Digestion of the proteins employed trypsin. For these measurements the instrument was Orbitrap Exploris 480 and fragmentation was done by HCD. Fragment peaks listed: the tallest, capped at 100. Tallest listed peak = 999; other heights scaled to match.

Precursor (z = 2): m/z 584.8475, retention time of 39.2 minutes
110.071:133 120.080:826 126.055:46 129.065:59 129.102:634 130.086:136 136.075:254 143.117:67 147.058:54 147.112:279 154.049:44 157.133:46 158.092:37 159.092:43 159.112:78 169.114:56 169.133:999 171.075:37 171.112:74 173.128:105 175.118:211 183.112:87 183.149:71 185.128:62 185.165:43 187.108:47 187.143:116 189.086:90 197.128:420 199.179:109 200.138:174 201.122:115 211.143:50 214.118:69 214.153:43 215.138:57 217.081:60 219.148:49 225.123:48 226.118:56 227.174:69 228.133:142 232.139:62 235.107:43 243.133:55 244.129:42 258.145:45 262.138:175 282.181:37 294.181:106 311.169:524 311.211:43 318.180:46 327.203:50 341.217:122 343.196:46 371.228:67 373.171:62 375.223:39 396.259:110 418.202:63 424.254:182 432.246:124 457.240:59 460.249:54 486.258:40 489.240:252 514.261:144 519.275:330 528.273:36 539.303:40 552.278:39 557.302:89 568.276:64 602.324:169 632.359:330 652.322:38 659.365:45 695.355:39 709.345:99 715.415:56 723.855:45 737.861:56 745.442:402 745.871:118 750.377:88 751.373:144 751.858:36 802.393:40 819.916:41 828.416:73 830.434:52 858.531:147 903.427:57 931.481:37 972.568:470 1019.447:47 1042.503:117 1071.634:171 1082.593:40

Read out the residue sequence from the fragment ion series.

The neutral mass of the precursor (m/z 584.8475, 2+) is 1167.680 Da.

Start at 19.018 (water plus a proton) and follow the y series from the C-terminus:
y1 147.112: +128.094 = K
y2 262.138: +115.026 = D
y3 375.223: +113.085 = L/I
y4 432.246: +57.023 = G
y5 519.275: +87.029 = S
y6 632.359: +113.084 = L/I
y7 745.442: +113.083 = L/I
y8 858.531: +113.089 = L/I
y9 972.568: +114.037 = N
y10 1071.634: +99.066 = V
Delta (MH+ - last y): 97.05 = P

From a start of one proton (1.007), the b ions read from the N-terminal end:
b2 197.128: +196.121 = a gap (could be P + V, in either order)
b3 311.169: +114.041 = N
b4 424.254: +113.085 = L/I

The peptide PVNIIISGIDK is the match, with a theoretical mass of 1167.686 Da. These steps cannot tell L from I.

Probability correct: 0.99
Peaks accounted for: 129.102 y1-H2O, 130.086 y1-NH3, 147.112 y1, 169.133 a2, 197.128 b2, 244.129 y2-H2O, 258.145 internal-ISG, 262.138 y2, 311.169 b3, 327.203 internal-VNI, 341.217 internal-NII, 371.228 internal-IISG, 373.171 internal-SGID, 375.223 y3, 396.259 a4, 424.254 b4, 432.246 y4, 519.275 y5, 632.359 y6, 745.442 y7, 858.531 y8, 972.568 y9, 1071.634 y10